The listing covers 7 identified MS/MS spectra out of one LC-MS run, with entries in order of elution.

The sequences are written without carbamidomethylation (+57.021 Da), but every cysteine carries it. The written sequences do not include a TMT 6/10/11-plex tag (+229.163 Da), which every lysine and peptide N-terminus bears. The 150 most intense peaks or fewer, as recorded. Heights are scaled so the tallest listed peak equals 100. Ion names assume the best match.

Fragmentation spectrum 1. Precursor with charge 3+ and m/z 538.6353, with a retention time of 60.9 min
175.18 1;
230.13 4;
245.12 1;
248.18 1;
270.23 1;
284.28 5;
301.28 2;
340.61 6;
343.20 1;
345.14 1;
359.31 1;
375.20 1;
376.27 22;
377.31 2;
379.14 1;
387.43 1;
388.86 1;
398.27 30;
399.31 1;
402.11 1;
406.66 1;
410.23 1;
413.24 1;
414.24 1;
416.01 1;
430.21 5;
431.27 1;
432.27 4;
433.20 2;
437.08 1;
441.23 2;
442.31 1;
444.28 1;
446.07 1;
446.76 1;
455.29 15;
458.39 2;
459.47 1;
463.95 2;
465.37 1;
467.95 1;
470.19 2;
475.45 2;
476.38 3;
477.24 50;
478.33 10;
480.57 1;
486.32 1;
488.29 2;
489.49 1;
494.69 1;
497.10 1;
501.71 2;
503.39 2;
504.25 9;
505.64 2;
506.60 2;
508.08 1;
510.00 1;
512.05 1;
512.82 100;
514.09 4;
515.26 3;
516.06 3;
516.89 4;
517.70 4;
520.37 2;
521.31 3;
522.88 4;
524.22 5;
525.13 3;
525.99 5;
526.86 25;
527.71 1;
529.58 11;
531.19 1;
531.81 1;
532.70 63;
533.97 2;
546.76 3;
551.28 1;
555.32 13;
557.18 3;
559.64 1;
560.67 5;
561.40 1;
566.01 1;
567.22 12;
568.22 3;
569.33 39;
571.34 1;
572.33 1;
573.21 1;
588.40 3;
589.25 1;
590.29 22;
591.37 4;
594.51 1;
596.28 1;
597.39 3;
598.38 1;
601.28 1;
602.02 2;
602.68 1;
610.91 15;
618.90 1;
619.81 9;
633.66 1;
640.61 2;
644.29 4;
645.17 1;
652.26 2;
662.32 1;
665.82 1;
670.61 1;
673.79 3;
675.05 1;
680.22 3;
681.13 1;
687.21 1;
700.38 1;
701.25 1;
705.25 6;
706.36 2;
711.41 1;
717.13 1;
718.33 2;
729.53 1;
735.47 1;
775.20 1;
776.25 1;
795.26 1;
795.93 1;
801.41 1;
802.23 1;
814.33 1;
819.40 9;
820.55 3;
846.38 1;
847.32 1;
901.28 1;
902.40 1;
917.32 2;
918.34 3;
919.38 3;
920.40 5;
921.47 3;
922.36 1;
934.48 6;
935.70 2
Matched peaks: 340.61 b4(2+) | 376.27 y1 | 377.31 y1 isotope | 398.27 b5(2+) | 430.21 b2 | 431.27 b2 isotope | 455.29 b6(2+) | 477.24 y2 | 478.33 y2 isotope | 512.82 b7(2+) | 524.22 y7(2+) | 532.70 parent-H2O(3+) | 567.22 b3 | 568.22 b3 isotope | 569.33 b8(2+) | 590.29 y3 | 591.37 y3 isotope | 610.91 b9-H2O(2+) | 619.81 b9(2+) | 819.40 y5 | 820.55 y5 isotope | 934.48 y6
Candidates, best first:
#1 AEHLDNDLTK (high)
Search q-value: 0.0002; Protein: DUF541 domain-containing protein (PAPYR_2589, A0ABQ8UTR7); Position in protein: 39-48

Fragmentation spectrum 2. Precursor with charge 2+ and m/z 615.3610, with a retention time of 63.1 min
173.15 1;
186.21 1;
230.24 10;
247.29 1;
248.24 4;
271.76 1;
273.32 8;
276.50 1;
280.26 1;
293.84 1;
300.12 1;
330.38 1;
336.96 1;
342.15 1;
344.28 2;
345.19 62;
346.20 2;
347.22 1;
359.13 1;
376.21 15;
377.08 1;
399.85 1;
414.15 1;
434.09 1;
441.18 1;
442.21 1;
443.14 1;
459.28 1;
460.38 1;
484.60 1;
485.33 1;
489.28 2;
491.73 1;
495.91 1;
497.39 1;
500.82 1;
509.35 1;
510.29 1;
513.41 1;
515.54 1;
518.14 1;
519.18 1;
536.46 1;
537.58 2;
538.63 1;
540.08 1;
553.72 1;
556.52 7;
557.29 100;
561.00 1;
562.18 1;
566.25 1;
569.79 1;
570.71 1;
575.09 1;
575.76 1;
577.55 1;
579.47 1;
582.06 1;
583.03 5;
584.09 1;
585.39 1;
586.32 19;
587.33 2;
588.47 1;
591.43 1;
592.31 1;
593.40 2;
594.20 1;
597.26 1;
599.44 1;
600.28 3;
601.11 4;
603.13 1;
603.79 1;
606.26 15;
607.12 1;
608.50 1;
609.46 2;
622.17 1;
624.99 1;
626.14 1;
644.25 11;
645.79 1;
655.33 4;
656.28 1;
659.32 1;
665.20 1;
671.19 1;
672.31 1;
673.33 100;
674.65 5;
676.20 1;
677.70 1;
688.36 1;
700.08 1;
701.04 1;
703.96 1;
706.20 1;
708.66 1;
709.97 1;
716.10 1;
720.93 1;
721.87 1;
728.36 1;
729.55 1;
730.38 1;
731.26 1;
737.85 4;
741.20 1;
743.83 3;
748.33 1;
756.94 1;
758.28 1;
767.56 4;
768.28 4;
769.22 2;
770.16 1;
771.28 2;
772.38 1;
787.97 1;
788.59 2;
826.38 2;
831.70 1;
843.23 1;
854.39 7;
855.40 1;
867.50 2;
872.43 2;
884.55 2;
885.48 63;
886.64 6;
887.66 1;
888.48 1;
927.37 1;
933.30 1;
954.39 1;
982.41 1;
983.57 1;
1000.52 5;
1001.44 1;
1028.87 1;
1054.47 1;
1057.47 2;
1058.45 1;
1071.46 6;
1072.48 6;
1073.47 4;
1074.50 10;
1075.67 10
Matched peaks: 345.19 b1 | 376.21 y1 | 377.08 y1 isotope | 489.28 y2 | 557.29 b3 | 586.32 y3 | 587.33 y3 isotope | 606.26 parent-H2O(2+) | 644.25 b4 | 655.33 y4-H2O | 656.28 y4-H2O isotope | 673.33 y4 | 826.38 a6 | 854.39 b6 | 855.40 b6 isotope | 885.48 y6 | 886.64 y6 isotope
Candidates, best first:
#1 DPDSPIK (high)
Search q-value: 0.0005; Protein: Serine/threonine-protein kinase Chk2 (PAPYR_4297, A0ABQ8UQF8); Position in protein: 296-302

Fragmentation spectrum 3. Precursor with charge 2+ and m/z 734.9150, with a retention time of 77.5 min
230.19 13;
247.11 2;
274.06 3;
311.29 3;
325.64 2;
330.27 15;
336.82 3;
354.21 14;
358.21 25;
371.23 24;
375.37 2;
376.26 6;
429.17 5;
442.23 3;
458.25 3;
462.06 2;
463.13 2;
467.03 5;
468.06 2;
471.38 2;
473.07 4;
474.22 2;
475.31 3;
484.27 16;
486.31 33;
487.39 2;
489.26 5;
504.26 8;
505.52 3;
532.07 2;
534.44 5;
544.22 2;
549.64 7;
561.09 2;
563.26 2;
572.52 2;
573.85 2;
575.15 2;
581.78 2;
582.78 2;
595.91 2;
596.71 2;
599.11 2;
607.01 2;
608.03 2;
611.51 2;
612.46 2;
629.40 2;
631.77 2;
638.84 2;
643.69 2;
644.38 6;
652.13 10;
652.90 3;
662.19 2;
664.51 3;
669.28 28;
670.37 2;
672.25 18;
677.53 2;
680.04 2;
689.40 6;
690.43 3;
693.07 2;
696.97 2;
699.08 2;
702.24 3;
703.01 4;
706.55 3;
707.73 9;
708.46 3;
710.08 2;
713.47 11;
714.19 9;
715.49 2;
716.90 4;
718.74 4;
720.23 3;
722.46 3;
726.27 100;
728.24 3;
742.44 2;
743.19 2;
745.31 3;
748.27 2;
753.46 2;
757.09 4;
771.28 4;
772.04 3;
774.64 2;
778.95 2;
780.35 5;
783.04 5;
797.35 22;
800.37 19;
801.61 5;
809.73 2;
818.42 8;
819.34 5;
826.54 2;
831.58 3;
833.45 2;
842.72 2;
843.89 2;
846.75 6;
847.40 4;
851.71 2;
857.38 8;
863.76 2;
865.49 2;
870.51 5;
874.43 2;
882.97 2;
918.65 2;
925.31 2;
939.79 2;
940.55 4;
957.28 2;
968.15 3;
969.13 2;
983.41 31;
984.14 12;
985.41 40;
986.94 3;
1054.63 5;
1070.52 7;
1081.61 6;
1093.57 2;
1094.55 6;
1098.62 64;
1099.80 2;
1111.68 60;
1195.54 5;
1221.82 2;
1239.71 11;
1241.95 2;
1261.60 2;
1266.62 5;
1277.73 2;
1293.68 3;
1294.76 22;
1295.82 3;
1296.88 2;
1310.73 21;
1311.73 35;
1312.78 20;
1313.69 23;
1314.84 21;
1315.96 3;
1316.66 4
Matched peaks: 274.06 y2 | 330.27 a1 | 354.21 y3-NH3 | 358.21 b1 | 371.23 y3 | 458.25 a2 | 484.27 y4 | 486.31 b2 | 487.39 b2 isotope | 644.38 a3 | 669.28 y6 | 670.37 y6 isotope | 672.25 b3 | 726.27 parent-H2O(2+) | 780.35 y7-NH3 | 797.35 y7 | 800.37 b4 | 857.38 b5 | 983.41 y8 | 985.41 b6 | 1081.61 b7-NH3 | 1094.55 y9-NH3 | 1098.62 b7 | 1099.80 b7 isotope | 1111.68 y9 | 1195.54 b8 | 1294.76 b9 | 1295.82 b9 isotope
Candidates, best first:
#1 QQWQGQLPVR (high)
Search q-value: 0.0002; Protein: Oxysterol-binding protein 9 (PAPYR_4376, A0ABQ8USB9); Position in protein: 349-358

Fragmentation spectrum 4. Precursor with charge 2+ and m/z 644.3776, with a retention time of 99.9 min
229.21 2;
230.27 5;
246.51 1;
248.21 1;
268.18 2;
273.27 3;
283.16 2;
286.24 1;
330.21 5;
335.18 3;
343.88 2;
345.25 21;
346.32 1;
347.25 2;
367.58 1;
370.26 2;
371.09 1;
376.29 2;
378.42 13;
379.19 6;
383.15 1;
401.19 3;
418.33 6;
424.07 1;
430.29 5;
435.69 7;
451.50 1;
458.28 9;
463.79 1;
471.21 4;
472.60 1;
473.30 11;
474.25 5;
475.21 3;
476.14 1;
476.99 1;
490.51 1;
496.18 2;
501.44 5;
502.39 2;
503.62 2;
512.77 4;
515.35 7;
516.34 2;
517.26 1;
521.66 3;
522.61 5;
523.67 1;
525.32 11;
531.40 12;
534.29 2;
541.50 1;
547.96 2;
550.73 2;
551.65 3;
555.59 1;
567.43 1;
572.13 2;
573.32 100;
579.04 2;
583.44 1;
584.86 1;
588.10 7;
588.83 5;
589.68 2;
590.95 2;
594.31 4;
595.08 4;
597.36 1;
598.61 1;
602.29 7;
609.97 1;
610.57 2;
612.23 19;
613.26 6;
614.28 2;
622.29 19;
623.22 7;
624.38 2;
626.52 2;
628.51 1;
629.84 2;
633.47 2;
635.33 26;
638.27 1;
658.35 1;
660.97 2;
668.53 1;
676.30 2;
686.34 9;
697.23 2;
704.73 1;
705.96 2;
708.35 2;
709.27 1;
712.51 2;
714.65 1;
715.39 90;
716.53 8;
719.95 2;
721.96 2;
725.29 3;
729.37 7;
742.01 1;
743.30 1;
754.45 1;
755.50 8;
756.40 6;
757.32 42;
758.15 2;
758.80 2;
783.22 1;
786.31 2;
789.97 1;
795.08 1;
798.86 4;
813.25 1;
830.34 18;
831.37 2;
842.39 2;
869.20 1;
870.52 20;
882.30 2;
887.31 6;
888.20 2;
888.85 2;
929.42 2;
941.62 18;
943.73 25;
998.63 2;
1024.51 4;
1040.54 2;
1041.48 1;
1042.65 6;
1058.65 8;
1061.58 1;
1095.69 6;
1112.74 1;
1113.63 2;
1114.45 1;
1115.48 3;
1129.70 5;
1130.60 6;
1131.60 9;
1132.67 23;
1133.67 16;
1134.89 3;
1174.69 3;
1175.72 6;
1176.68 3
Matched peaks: 330.21 y3-NH3 | 345.25 b1 | 401.19 y4-NH3 | 418.33 y4 | 430.29 a2 | 458.28 b2 | 531.40 y5 | 573.32 b3 | 602.29 y6 | 635.33 parent-H2O(2+) | 686.34 b4 | 715.39 y7 | 716.53 y7 isotope | 757.32 b5 | 758.15 b5 isotope | 830.34 y8 | 831.37 y8 isotope | 870.52 b6 | 941.62 b7 | 943.73 y9 | 1024.51 b8-H2O | 1042.65 b8 | 1095.69 b9-H2O | 1113.63 b9 | 1114.45 b9 isotope
Candidates, best first:
#1 DIDLALATAR (high)
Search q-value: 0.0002; Protein: Structural maintenance of chromosomes protein (PAPYR_1950, A0ABQ8UV10); Position in protein: 661-670

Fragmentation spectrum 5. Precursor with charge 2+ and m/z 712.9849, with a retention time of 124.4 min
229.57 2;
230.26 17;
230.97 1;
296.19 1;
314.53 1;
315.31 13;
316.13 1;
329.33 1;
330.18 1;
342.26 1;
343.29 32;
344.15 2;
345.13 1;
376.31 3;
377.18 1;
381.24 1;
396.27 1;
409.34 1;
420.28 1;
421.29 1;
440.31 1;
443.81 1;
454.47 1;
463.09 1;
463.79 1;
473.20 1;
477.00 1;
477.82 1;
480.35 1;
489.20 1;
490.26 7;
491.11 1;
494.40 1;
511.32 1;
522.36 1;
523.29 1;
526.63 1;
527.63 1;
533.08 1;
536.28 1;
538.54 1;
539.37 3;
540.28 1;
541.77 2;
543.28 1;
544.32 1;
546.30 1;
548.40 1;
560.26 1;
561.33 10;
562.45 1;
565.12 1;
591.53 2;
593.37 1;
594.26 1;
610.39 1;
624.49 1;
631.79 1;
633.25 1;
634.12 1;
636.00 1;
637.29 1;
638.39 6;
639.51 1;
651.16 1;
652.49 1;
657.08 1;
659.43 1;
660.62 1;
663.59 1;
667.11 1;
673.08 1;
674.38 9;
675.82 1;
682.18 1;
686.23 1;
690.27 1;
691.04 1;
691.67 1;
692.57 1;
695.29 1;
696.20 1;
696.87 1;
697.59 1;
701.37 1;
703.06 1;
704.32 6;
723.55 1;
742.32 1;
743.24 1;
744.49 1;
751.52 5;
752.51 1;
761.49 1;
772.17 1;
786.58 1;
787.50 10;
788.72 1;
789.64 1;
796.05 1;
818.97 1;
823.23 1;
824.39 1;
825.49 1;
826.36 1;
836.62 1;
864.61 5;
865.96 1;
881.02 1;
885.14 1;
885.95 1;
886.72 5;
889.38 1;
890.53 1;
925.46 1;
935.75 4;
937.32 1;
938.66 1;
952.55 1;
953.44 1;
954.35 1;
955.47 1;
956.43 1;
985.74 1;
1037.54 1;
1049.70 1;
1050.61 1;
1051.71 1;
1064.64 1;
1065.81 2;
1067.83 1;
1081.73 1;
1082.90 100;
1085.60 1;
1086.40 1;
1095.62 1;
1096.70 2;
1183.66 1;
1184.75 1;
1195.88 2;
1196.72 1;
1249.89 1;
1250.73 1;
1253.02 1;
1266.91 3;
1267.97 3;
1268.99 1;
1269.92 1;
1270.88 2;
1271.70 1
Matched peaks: 315.31 a1 | 343.29 b1 | 376.31 y1 | 377.18 y1 isotope | 490.26 y2 | 491.11 y2 isotope | 539.37 b3 | 540.28 b3 isotope | 541.77 y8(2+) | 561.33 y3 | 562.45 y3 isotope | 638.39 b4 | 639.51 b4 isotope | 674.38 y4 | 751.52 b5 | 752.51 b5 isotope | 787.50 y5 | 864.61 b6 | 886.72 y6 | 935.75 b7 | 1065.81 y8-NH3 | 1082.90 y8
Candidates, best first:
#1 IPVVLLANK (high)
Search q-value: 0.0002; Protein: Ras-related protein Rab (PAPYR_3083, A0ABQ8UNR5); Position in protein: 129-137

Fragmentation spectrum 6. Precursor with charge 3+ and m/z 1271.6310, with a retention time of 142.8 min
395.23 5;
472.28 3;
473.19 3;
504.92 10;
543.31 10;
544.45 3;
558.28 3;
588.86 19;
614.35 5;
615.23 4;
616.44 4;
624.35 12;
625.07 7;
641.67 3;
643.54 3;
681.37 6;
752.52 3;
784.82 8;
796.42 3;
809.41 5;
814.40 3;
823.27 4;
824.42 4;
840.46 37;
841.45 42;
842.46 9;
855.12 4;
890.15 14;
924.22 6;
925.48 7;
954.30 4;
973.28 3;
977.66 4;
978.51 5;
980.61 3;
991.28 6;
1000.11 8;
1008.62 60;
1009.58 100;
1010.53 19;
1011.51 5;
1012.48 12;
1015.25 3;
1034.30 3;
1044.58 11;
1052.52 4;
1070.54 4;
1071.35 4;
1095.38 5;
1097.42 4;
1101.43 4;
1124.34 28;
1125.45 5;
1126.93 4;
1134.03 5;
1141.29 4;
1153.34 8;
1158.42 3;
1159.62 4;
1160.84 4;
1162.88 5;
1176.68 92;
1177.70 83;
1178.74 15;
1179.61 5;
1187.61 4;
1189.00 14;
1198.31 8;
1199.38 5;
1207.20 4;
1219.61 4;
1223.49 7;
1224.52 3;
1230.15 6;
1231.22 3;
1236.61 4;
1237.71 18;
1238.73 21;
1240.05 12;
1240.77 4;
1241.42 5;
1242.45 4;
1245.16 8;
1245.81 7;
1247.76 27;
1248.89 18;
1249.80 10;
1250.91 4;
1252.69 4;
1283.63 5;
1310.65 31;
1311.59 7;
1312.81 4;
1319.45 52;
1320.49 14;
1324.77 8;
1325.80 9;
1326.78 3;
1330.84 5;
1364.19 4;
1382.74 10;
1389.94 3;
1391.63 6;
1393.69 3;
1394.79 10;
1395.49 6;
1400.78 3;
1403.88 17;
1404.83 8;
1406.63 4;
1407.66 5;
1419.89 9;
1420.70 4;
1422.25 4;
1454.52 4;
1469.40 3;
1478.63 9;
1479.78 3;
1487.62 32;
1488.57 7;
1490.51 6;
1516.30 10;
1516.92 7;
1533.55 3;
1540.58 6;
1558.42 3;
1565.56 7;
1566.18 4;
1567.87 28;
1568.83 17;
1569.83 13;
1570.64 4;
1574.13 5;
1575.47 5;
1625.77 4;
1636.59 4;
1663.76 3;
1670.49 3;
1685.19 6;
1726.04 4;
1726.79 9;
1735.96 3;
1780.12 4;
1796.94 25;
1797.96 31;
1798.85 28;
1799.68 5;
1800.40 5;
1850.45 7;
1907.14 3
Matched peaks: 504.92 y10(2+) | 543.31 y5 | 544.45 y5 isotope | 588.86 y12(2+) | 614.35 y6 | 624.35 y13(2+) | 796.42 b5 | 840.46 y8 | 1000.11 y22-H2O(2+) | 1008.62 y10 | 1044.58 y23(2+) | 1153.34 b21-H2O(2+) | 1176.68 y12 | 1177.70 y12 isotope | 1237.71 b9 | 1245.16 y27(2+) | 1247.76 y13 | 1248.89 y13 isotope | 1319.45 b25(2+) | 1324.77 b10 | 1325.80 b10 isotope | 1419.89 y15 | 1420.70 y15 isotope | 1487.62 b29(2+) | 1567.87 b12 | 1568.83 b12 isotope | 1726.04 b14 | 1796.94 b15 | 1797.96 b15 isotope
Candidates, best first:
#1 AYSNMQSLLSGWGTAPGEGDAATAAPAPAPEAPALSR (fairly high)
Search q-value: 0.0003; Protein: Ankyrin repeat protein (PAPYR_1403, A0ABQ8UXB8); Position in protein: 472-508

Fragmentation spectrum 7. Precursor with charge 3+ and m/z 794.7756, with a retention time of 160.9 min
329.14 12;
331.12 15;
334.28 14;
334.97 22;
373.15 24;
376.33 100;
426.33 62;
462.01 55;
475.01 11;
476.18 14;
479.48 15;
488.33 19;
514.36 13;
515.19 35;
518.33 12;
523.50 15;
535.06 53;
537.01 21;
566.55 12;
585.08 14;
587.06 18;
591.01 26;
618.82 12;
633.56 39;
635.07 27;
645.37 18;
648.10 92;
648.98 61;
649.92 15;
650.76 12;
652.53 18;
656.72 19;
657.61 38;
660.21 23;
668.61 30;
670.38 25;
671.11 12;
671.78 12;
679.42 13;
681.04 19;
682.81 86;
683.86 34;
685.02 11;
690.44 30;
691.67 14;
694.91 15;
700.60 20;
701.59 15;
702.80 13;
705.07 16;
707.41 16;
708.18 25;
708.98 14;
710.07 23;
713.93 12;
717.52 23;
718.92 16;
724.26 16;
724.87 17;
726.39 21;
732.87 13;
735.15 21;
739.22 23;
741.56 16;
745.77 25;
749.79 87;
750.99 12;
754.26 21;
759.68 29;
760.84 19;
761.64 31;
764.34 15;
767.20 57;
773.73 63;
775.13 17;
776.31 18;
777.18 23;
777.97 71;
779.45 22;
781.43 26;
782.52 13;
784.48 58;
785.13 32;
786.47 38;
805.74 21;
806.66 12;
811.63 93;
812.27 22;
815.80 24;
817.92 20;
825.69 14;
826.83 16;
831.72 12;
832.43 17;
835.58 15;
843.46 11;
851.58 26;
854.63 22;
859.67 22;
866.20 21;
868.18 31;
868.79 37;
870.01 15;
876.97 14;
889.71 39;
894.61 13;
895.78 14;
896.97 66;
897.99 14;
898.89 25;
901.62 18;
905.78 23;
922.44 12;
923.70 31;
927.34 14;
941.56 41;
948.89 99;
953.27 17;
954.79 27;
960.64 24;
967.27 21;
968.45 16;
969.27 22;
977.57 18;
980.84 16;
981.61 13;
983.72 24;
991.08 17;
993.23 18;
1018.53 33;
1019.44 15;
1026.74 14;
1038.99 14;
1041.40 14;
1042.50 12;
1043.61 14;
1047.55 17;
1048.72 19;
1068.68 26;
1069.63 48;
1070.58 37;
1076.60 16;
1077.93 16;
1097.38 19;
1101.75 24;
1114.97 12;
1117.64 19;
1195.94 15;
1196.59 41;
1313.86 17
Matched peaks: 329.14 b1 | 426.33 b2 | 476.18 y3 | 633.56 b10(2+) | 648.10 y5 | 657.61 y12(2+) | 682.81 b11(2+) | 726.39 b12(2+) | 767.20 b13-H2O(2+) | 811.63 b14(2+) | 832.43 y7 | 851.58 b6 | 868.18 b15(2+) | 896.97 b16(2+) | 922.44 y17(2+) or b7 | 1018.53 y9 | 1019.44 y9 isotope | 1069.63 b8 | 1070.58 b8 isotope | 1117.64 y10
Candidates, best first:
#1 VPLQLAAM[+15.9949]PVVSVALGDWDR (fairly high)
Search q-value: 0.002; Protein: Uncharacterized protein (PAPYR_3552, A0ABQ8ULW4); Position in protein: 413-432

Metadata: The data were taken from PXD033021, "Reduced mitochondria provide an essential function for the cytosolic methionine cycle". Sample from Paratrimastix pyriformis. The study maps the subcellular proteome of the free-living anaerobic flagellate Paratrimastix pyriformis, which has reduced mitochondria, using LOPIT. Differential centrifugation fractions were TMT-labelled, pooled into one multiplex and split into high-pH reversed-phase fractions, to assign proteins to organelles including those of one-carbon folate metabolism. Conditions of this sample: material: cells; tmt channels: differential centrifugation subcellular fractions (LOPIT). Protein digestion was performed with trypsin. The spectra come from Orbitrap Fusion, and fragmentation was by CID. Expect fragment mass errors of up to 0.5 m/z.